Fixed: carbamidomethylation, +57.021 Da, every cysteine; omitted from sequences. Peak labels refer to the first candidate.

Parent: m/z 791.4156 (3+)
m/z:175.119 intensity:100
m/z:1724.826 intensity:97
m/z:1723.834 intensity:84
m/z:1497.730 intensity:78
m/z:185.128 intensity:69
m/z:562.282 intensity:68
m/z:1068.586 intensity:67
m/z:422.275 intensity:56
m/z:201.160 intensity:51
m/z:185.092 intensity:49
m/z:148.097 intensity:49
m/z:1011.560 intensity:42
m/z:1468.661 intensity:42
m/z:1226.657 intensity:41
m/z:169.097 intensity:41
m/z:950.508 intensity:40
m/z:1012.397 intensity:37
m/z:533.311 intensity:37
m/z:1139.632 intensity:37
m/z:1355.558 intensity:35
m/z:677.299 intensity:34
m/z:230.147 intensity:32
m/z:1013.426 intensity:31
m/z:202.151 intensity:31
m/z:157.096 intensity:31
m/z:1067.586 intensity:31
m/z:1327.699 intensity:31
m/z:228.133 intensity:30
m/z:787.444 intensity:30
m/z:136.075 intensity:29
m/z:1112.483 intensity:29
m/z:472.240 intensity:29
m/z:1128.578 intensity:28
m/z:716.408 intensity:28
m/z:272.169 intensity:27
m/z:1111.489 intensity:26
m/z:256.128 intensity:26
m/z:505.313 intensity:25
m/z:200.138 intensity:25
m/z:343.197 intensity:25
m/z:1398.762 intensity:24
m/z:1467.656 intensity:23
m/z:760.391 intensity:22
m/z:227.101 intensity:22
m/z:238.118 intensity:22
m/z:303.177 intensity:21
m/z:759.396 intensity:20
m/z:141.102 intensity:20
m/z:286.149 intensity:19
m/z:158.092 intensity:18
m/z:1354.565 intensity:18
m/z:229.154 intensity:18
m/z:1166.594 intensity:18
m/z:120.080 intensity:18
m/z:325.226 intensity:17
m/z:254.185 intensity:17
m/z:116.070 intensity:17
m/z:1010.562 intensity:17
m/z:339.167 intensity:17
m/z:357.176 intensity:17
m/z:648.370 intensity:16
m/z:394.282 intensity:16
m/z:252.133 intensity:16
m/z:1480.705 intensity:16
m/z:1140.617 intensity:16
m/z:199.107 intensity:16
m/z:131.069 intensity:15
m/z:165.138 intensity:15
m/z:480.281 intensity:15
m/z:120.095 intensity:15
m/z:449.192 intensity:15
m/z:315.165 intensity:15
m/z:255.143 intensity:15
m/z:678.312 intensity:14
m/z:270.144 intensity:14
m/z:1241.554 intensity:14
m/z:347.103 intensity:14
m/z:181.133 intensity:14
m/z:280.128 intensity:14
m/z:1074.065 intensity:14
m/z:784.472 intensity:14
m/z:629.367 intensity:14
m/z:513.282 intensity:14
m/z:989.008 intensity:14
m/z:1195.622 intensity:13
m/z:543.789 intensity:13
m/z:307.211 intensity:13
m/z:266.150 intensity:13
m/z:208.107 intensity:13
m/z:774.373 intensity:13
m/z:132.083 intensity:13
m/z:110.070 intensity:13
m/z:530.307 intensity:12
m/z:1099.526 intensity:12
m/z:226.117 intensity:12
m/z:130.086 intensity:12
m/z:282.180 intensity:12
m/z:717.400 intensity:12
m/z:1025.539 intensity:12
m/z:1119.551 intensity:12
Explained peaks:
175.119  y1
1724.826  y15 iso1
1723.834  y15
1497.730  y13
422.275  int(PAPK(me2))
950.508  y8
228.133  b2
787.444  y7
136.075  imm Y
1128.578  y20-NH3++
716.408  y6
200.138  a2
303.177  y2
286.149  y2-NH3
158.092  y1-NH3
1166.594  y10
120.080  imm F
325.226  int(APK(me2))
648.370  int(PAPK(me2)PE)
1480.705  y13-NH3
480.281  int(PK(me2)PE)
315.165  int(SVQ)
629.367  y5
513.282  y4-NH3
989.008  y17++
266.150  int(PAP)
530.307  y4
Candidate sequences:
#1 (me2)-AQPAPK(me2)PEPSFSEYASVQVQR, probable
Chemical formula: C107H166N28O33
Calculated monoisotopic mass: 2371.2172 Da
Intensity explained: 33%
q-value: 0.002
Observed mass: 2371.225 Da
Residues whose order the peaks leave open: A1-Q2, P3-A4, P5-K6, P7-E8, P9-F11, S12-E13, Q18-V19

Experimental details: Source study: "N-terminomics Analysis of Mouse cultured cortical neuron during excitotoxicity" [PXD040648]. The biological source of the sample is Mus musculus. Sample details: strain: C57BL/6; material: primary cortical neurons (embryonic, 7 days in vitro); medium: neurobasal medium with B27; extract: N-terminal peptide enrichment (TAILS); fraction: fraction 1. Protease: trypsin. Measured on LTQ Orbitrap (HCD).